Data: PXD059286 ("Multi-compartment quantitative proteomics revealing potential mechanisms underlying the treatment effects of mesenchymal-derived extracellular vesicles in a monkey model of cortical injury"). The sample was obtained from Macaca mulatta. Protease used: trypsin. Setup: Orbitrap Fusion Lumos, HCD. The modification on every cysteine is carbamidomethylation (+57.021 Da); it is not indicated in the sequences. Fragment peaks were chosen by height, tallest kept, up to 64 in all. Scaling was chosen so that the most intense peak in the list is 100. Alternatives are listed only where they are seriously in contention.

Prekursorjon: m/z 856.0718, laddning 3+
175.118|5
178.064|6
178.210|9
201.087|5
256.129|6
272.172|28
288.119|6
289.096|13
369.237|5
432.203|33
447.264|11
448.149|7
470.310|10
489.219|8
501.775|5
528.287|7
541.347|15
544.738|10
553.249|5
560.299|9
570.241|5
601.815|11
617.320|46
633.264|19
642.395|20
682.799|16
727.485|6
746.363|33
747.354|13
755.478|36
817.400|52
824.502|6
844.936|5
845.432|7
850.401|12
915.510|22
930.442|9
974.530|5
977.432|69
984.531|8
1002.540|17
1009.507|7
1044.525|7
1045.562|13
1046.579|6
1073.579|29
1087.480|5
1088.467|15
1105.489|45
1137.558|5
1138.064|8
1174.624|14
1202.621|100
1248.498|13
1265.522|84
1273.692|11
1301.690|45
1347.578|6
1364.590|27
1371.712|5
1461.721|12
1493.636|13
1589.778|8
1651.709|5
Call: SRLLATLCSAEVCQCAEGKCPR
Estimated confidence: 99%
Alternative assignments: none in contention
Modified residues: only the fixed ones
Formula: C102H176N34O35S4
Share of listed intensity explained: 87%
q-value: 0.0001
Observed mass: 2565.194 Da
Order not shown by the fragments: S1-L4
Peaks accounted for: y1 = 175.12, internal-AE = 201.09, y2 = 272.17, internal-SAE = 288.12, internal-CQ = 289.10, b7-H2O(2+) = 369.24, y3 = 432.20, internal-CSAE = 448.15, b4 = 470.31, y8(2+) = 489.22, b9(2+) = 501.78, b10-H2O(2+) = 528.29, b5 = 541.35, y9-NH3(2+) = 544.74, y9(2+) = 553.25, y4 = 560.30, b11(2+) = 601.82, y5 = 617.32, y10(2+) = 633.26, b6 = 642.40, y11(2+) = 682.80, a7 = 727.49, y6 = 746.36, b7 = 755.48, y7 = 817.40, prec-NH3(3+) = 850.40, b8 = 915.51, y8 = 977.43, b9-H2O = 984.53, b9 = 1002.54, b10 = 1073.58, y9-H2O = 1087.48, y9-NH3 = 1088.47, y9 = 1105.49, a11 = 1174.62, b11 = 1202.62, y10-NH3 = 1248.50, y10 = 1265.52, a12 = 1273.69, b12 = 1301.69, y11 = 1364.59, b13 = 1461.72, y12 = 1493.64, b14 = 1589.78, y14 = 1651.71